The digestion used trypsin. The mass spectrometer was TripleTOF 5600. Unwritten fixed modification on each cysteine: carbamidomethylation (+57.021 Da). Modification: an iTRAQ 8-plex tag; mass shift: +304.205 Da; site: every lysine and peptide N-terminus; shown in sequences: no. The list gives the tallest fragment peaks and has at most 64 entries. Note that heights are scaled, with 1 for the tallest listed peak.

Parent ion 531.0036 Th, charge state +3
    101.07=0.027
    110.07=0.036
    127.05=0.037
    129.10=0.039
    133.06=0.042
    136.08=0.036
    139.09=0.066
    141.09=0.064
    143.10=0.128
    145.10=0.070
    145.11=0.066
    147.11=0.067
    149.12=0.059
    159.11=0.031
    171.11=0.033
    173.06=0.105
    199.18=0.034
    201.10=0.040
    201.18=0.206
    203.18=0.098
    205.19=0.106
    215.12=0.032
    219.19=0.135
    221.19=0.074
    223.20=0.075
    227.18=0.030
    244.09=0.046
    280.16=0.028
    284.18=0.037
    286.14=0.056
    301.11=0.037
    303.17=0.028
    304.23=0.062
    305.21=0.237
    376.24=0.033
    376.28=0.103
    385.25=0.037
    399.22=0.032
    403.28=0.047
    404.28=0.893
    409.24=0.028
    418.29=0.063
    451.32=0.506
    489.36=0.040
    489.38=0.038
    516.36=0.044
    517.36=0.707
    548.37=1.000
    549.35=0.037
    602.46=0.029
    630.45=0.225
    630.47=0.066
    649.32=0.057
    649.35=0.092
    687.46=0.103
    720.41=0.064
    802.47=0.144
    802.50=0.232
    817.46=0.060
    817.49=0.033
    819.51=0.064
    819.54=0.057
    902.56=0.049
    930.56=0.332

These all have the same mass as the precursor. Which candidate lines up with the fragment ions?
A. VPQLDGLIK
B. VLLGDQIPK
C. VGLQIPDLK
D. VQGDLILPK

VLLGDQIPK, choice B.

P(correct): 0.99
Peak labels: y_2 at 548.37; b_1 at 404.28; b_2 at 517.36; y_1 at 451.32; b_6 at 930.56; whole tag at 305.21; b_5 at 802.50; b_3 at 630.45; internal GD at 173.06; b_4 at 687.46; a_1 at 376.28; a_6 at 902.56; internal DQ at 244.09; a_2 at 489.36; internal GDQ at 301.11; internal LL-CO at 199.18; internal LG at 171.11; internal LLGD at 399.22; internal LL at 227.18; a_3 at 602.46; Imm-Q at 101.07